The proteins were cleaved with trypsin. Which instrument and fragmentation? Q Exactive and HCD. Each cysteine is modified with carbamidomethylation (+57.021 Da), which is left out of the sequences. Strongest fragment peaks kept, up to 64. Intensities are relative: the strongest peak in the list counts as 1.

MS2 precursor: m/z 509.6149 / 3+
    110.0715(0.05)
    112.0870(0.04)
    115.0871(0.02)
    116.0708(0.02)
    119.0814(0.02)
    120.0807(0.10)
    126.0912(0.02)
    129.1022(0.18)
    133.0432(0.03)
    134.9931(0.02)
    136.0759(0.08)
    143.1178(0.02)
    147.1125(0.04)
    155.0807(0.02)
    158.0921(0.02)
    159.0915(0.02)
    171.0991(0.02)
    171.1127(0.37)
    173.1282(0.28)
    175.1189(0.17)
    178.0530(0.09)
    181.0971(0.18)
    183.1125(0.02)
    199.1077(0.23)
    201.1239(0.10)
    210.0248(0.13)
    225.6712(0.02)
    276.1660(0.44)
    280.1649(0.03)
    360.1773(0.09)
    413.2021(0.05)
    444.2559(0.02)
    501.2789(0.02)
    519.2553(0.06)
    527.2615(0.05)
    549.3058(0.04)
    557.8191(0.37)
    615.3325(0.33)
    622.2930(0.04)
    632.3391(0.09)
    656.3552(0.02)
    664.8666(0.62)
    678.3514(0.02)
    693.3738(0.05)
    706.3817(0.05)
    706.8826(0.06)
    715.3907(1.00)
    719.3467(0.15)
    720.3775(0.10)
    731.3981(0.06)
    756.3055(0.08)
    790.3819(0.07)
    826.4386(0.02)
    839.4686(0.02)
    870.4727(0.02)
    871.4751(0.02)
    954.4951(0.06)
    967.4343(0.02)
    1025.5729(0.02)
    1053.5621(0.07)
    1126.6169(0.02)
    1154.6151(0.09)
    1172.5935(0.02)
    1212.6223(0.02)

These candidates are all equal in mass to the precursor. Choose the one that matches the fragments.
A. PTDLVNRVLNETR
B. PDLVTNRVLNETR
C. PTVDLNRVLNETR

C
b and y ions matched: 10 for A, 8 for B and 13 for C.

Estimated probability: 99%
Fragment ions:
- y12++, 715.39
- y11++, 664.87
- y2, 276.17
- a2, 171.11
- y9++, 557.82
- y10++, 615.33
- int TV-CO, 173.13
- b2, 199.11
- b2-H2O, 181.10
- y1, 175.12
- int TV, 201.12
- y5, 632.34
- y6, 731.40
- y12-NH3++, 706.88
- y4, 519.26
- y12-H2O++, 706.38
- b4, 413.20
- immonium R-NH3, 112.09
- y9-NH3++, 549.31
- b3-H2O, 280.16
- y8++, 501.28
- y11-NH3++, 656.36
- y10-NH3, 1212.62
- y1-NH3, 158.09
- y7-NH3, 870.47
- int TV-H2O, 183.11
- y7++, 444.26